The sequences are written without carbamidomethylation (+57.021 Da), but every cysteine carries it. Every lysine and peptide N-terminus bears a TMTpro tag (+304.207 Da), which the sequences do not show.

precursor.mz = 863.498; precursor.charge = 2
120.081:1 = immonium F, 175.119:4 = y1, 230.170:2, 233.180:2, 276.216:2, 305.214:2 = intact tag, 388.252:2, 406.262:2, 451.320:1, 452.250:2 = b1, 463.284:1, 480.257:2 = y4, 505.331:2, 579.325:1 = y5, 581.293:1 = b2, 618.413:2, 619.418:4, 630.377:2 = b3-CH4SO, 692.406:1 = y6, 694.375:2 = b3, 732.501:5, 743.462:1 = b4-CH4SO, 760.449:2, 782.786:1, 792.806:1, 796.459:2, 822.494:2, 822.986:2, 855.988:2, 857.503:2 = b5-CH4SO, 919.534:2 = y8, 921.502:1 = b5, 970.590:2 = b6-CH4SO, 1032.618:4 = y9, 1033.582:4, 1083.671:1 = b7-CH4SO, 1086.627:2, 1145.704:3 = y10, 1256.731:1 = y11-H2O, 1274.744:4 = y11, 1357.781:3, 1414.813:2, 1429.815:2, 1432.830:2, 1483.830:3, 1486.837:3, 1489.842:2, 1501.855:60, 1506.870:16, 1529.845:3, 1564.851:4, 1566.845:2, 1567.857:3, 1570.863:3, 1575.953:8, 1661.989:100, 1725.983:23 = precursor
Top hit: M(ox)ELINLLVSFAR - 0.90
Molecular formula: C72[13C]7H133N17[15N]2O21S; Monoisotopic mass: 1724.9820 Da; Share of listed intensity explained: 20%; Bonds covered: 9 of 11; Taxon: Python bivittatus; Observed mass: 1724.981 Da

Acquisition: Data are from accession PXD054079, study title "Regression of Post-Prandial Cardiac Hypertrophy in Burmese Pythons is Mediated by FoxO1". The sample is from Python bivittatus. Sample conditions: material: heart ventricle tissue; mixed: pooled feeding timepoints (TMT multiplex). The proteins underwent trypsin digestion. Acquisition was done on Q Exactive HF-X. Processing: isotope clusters collapsed and converted to charge 1; other peaks left as measured.